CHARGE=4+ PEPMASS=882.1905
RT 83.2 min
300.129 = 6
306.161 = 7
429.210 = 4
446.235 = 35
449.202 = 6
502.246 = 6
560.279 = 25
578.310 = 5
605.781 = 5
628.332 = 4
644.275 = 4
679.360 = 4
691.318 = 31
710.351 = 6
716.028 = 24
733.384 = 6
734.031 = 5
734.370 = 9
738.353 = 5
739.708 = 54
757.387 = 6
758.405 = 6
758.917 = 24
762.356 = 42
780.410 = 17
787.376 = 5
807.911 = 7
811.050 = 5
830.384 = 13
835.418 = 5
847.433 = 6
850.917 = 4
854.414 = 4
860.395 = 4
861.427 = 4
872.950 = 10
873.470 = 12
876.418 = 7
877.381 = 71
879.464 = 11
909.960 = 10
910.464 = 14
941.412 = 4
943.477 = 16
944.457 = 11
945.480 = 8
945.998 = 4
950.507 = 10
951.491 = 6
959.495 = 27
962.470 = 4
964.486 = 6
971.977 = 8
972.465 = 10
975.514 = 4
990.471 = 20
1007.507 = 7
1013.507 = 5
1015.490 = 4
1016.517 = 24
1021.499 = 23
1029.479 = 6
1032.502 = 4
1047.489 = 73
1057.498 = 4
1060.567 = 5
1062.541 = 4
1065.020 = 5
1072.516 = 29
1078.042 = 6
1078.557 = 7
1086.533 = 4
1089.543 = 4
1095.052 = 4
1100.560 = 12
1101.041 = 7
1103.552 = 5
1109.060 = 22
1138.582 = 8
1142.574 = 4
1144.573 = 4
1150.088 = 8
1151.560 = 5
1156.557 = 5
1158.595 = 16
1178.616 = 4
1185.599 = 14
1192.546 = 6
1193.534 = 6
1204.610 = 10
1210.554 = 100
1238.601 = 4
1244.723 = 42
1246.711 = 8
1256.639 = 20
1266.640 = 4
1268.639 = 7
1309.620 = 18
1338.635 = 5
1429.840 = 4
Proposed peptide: KLQEESDLELAKETFGVNNAVYGIDAMNPSSR
Confidence: 99%
Modified residues: none
Chemical formula: C151H241N41O54S
Calculated monoisotopic mass: 3524.7093 Da
Mass error: +6.7 ppm
Explained intensity: 64%
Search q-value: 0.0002
Observed mass: 3524.733 Da
Ions assigned:
m/z 300.129: int. NNA
m/z 429.210: y4-NH3+
m/z 446.235: y4+
m/z 449.202: int. YGID
m/z 560.279: y5+
m/z 605.781: y11++
m/z 628.332: b5+
m/z 691.318: y6+
m/z 716.028: b19+++
m/z 739.708: b20+++
m/z 757.387: b13++
m/z 762.356: y7+
m/z 807.911: b14++
m/z 830.384: b7+
m/z 854.414: y16++
m/z 877.381: y8+
m/z 909.960: b16++
m/z 910.464: b16++ isotope
m/z 943.477: b8+
m/z 959.495: b17++
m/z 972.465: y9-H2O+
m/z 990.471: y9+
m/z 1007.507: b18-H2O++
m/z 1016.517: b18++
m/z 1029.479: y10-H2O+
m/z 1047.489: y10+
m/z 1065.020: b19-NH3++
m/z 1072.516: b9+
m/z 1109.060: b20++
m/z 1150.088: b21-NH3++
m/z 1158.595: b21++
m/z 1185.599: b10+
m/z 1192.546: y11-H2O+
m/z 1193.534: y11-NH3+
m/z 1210.554: y11+
m/z 1256.639: b11+
m/z 1268.639: b23++
m/z 1309.620: y12+

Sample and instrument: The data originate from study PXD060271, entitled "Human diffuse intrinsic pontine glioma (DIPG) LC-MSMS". The sample was taken from Homo sapiens. Recorded for this sample: material: cells; extract: anti-Flag immunoprecipitation. Protein cleavage by trypsin. Spectra were recorded on Q Exactive HF using HCD fragmentation.